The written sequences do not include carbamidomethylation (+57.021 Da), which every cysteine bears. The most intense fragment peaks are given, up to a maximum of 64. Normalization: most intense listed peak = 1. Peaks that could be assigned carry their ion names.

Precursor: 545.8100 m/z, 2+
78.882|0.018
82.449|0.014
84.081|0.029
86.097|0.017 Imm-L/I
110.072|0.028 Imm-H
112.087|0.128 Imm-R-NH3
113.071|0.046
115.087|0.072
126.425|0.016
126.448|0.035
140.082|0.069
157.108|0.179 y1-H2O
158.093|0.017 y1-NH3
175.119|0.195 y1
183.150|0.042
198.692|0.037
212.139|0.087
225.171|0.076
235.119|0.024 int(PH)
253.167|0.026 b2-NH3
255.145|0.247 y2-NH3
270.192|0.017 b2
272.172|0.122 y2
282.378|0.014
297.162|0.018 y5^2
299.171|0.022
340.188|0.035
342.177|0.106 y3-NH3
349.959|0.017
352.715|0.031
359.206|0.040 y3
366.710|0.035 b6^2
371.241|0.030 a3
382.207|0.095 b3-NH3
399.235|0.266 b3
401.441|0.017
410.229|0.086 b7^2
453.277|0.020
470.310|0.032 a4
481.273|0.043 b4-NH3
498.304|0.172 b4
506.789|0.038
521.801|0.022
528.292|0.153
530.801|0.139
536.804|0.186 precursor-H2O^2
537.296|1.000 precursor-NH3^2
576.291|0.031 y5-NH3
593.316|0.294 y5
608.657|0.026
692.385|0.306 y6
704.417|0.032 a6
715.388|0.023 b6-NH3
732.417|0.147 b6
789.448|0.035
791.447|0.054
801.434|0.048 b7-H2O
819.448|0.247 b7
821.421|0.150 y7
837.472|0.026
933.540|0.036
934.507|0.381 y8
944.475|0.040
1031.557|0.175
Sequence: RLEVPHSPR (prob. 99%)
PTMs: none
Molecular formula: C47H79N17O13
Monoisotopic mass: 1089.6043 Da
Explained intensity: 77%
Backbone bonds with an ion: 7 of 8
Protein: AMP-activated protein kinase glycogen-binding domain-containing protein (SMACR_07073, A0A8S8ZLW7)
Position in protein: 1116-1124
Taxon: Sordaria macrospora

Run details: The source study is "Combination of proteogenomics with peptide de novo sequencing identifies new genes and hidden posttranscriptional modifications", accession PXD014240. This sample is of Sordaria macrospora origin. The sample: strain: R19027 (wild type); genotype: wild type; genome: PRJNA391581; material: mycelium; time: 7 days; medium: BMM liquid medium; method: trypsin digestion, pH 8. Protease used: trypsin.